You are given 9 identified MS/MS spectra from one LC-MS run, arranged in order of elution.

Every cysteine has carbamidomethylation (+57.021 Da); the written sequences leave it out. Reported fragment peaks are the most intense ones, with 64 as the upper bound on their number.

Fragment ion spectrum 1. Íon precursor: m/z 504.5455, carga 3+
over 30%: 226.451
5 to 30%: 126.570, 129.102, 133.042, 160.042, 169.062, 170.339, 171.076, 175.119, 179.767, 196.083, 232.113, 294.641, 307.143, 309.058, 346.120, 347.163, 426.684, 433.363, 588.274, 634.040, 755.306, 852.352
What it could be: {"GQCVNTPGDFECK": "90%"}
Mods: only the fixed ones
Calculated mass: 1510.6181 Da
From protein: Fibrillin-1 (FBN1, P35555)
Neutral mass: 1510.615 Da
Matched peaks: 755.306 = y6 | 852.352 = y7 | 307.143 = y2 | 129.102 = y1-H2O | 426.684 = y7++ | 133.042 = imm C(cam) | 346.120 = b3 | 169.062 = b2-NH3

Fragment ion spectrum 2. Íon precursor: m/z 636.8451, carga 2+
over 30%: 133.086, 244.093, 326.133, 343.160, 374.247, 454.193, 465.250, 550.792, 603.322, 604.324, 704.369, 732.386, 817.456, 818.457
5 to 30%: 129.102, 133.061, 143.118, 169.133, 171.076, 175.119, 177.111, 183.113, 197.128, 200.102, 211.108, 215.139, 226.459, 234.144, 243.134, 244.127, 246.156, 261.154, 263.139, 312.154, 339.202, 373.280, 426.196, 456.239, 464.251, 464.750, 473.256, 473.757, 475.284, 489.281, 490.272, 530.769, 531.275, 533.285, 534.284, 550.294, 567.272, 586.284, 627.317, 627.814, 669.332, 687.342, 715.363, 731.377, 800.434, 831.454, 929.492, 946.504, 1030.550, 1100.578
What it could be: {"LEAQVQELQSK": "90%"}
Mods: none
Calculated mass: 1271.6721 Da
From protein: Myosin-11 (MYH11, P35749)
Neutral mass: 1271.676 Da
Matched peaks: 604.324 = y5 | 732.386 = y6 | 243.134 = b2 | 215.139 = a2 | 831.454 = y7 | 1030.550 = y9 | 129.102 = y1-H2O | 234.144 = y2 | 475.284 = y4 | 715.363 = y6-NH3

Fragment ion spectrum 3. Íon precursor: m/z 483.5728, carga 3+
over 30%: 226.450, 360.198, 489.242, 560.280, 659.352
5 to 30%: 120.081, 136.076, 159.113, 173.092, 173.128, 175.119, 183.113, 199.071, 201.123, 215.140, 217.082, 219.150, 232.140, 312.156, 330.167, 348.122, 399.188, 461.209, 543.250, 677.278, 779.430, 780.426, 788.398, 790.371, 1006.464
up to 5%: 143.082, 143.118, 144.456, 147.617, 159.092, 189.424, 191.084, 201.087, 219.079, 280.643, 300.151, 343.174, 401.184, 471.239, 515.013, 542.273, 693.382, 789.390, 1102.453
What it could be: {"ISEISMEVAEQGR": "99%"}
Mods: none
Calculated mass: 1447.6977 Da
From protein: Laminin subunit alpha-2 (LAMA2, P24043)
Neutral mass: 1447.697 Da
Matched peaks: 560.280 = y5 | 489.242 = y4 | 360.198 = y3 | 659.352 = y6 | 788.398 = y7 | 312.156 = b3-H2O | 330.167 = b3 | 232.140 = y2 | 217.082 = internal-SE | 175.119 = y1 | 201.123 = b2 | 348.122 = internal-SME | 790.371 = b7 | 1006.464 = y9 | 173.092 = internal-AE-CO | 183.113 = b2-H2O | 461.209 = internal-EISM | 173.128 = a2 | 199.071 = internal-SE-H2O | 543.250 = y5-NH3 | 201.087 = internal-AE | 280.643 = y5++ | 219.079 = internal-SM | 343.174 = y3-NH3 | 191.084 = internal-SM-CO | 542.273 = y5-H2O

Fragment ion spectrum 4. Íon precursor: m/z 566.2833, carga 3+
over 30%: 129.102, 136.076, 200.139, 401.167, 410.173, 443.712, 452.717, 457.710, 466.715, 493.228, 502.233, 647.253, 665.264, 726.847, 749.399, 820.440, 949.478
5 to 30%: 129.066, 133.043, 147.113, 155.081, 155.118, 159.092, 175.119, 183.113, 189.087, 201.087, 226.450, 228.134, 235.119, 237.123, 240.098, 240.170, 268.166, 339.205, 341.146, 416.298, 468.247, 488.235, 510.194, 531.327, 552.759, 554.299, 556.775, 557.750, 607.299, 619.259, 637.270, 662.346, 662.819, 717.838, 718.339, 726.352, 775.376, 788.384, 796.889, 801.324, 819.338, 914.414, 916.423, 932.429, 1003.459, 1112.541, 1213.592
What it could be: {"NLQQTYEASMDKLR": "99%"}
Mods: none
Calculated mass: 1695.8250 Da
From protein: Myocardial zonula adherens protein (MYZAP, P0CAP1)
Neutral mass: 1695.828 Da
Matched peaks: 200.139 = a2 | 136.076 = imm Y | 820.440 = y7 | 726.847 = y12-NH3++ | 949.478 = y8 | 749.399 = y6 | 1213.592 = y10 | 726.352 = y12-H2O++ | 662.819 = y11-NH3++ | 1112.541 = y9 | 175.119 = y1 | 416.298 = y3 | 228.134 = b2 | 607.299 = y10++ | 531.327 = y4 | 556.775 = y9++

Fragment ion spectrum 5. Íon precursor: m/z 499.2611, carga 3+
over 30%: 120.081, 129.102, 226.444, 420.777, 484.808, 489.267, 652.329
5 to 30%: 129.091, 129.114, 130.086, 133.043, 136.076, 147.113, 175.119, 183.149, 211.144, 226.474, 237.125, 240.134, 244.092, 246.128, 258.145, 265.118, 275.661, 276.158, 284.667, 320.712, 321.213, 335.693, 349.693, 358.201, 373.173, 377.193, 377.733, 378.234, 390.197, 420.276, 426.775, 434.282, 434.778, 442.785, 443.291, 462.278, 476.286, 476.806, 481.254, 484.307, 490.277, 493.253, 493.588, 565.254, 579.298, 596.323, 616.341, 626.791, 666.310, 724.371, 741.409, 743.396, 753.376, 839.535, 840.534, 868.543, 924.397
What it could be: {"CPKPLFTYVNEK": "90%"}
Mods: only the fixed ones
Calculated mass: 1494.7541 Da
From protein: Uridylate-specific endoribonuclease (ENDOU, P21128)
Neutral mass: 1494.761 Da
Matched peaks: 120.081 = imm F | 129.102 = y1-H2O | 652.329 = y5 | 489.267 = y4 | 596.323 = b5 | 136.076 = imm Y | 390.197 = y3 | 753.376 = y6 | 133.043 = a1 | 743.396 = b6 | 147.113 = y1 | 373.173 = y3-NH3 | 276.158 = y2 | 258.145 = y2-H2O | 130.086 = y1-NH3 | 377.193 = y6++ | 493.588 = precursor-NH3+++ | 579.298 = b5-NH3 | 493.253 = precursor-H2O+++

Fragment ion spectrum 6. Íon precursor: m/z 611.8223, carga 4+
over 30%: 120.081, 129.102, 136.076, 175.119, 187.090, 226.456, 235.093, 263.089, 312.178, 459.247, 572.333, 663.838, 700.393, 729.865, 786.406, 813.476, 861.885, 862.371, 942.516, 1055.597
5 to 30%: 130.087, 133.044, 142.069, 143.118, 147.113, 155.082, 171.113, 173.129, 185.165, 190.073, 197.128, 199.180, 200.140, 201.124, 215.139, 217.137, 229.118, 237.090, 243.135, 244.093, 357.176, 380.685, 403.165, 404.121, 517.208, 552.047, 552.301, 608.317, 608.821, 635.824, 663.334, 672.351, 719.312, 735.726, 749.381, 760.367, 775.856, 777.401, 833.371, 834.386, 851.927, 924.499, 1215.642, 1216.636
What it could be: {"RVVNQLAAAYEQDLLPGGCTLR": "90%"}
Mods: only the fixed ones
Calculated mass: 2443.2642 Da
From protein: Mitochondrial disaggregase (CLPB, Q9H078)
Neutral mass: 2443.260 Da
Matched peaks: 175.119 = y1 | 120.081 = b2-NH3++ | 786.406 = b14++ | 663.838 = b12-NH3++ | 729.865 = b13++ | 136.076 = imm Y | 1216.636 = b11 M+1 | 1215.642 = b11 | 760.367 = y7 | 672.351 = b12++ | 608.821 = b11++ M+1 | 357.176 = internal-QDL | 663.334 = y6 | 777.401 = b14-H2O++ | 608.317 = b11++ | 380.685 = y7++

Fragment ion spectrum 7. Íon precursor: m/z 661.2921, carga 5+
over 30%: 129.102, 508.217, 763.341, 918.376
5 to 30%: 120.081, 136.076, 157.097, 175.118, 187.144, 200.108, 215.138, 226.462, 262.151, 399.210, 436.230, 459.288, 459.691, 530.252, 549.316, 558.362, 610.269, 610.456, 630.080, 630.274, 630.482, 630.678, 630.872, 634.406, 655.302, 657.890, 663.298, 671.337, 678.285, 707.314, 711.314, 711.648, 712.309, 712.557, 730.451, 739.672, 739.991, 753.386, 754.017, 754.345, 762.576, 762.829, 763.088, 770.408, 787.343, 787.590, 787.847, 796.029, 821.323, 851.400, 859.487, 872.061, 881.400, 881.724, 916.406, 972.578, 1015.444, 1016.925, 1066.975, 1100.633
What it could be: {"GVVSDHCYPFSGRERDEAGPAPPCMMHSR": "90%"}
Mods: only the fixed ones
Calculated mass: 3301.4274 Da
From protein: Tubulointerstitial nephritis antigen-like (TINAGL1, Q9GZM7)
Neutral mass: 3301.424 Da
Matched peaks: 763.341 = b21+++ | 918.376 = b8 | 129.102 = a2 | 508.217 = b9++ | 707.314 = b19+++ | 399.210 = y3 | 530.252 = y4 | 821.323 = y6 | 787.847 = b14-NH3++ | 157.097 = b2 | 712.309 = y13-NH3++ | 630.274 = y27^5 M+1 | 787.343 = b14-H2O++ | 120.081 = imm F | 175.118 = y1 | 1015.444 = b9 | 630.080 = y27^5 | 881.400 = b24+++ | 262.151 = y2 | 459.691 = b8++ | 136.076 = imm Y | 739.672 = b20+++ | 200.108 = y3++ | 657.890 = precursor-NH3^5

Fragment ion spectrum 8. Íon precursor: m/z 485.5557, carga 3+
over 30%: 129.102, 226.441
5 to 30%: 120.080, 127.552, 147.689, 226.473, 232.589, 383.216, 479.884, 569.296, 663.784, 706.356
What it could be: {"KCDGCKHWHAR": "90%"}
Mods: only the fixed ones
Calculated mass: 1453.6456 Da
From protein: Laminin subunit alpha-2 (LAMA2, P24043)
Neutral mass: 1453.645 Da
Matched peaks: 569.296 = y4 | 663.784 = y10++ | 706.356 = y5 | 383.216 = y3 | 479.884 = precursor-NH3+++

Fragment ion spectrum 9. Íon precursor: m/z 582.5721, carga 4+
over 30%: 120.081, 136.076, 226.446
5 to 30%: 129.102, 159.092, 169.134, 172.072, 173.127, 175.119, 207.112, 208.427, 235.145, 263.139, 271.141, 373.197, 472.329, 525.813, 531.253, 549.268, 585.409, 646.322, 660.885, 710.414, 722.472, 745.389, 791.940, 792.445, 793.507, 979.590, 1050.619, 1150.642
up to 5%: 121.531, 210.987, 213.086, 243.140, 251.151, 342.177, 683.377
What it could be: {"FSTVNPVYVGNVAWAHILALR": "99%"}
Mods: none
Calculated mass: 2326.2586 Da
Neutral mass: 2326.259 Da
Matched peaks: 136.076 = imm Y | 120.081 = imm F | 793.507 = y7 | 1050.619 = y9 | 979.590 = y8 | 660.885 = y12++ | 549.268 = b5 | 722.472 = y6 | 235.145 = internal-VY-CO | 271.141 = internal-VGN | 159.092 = imm W | 585.409 = y5 | 472.329 = y4 | 646.322 = b6 | 745.389 = b7 | 525.813 = y9++ | 710.414 = y13++ | 263.139 = internal-VY | 531.253 = b5-H2O | 207.112 = a2 | 791.940 = y14++ | 172.072 = internal-GN | 175.119 = y1 | 342.177 = internal-GNVA | 251.151 = internal-HI

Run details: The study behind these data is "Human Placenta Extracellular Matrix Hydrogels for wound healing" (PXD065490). The specimen is from Homo sapiens. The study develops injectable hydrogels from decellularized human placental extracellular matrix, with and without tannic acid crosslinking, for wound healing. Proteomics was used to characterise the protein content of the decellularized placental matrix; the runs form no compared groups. Recorded for this sample: material: decellularized placental extracellular matrix. Protease: trypsin. MS used: Orbitrap Exploris 480.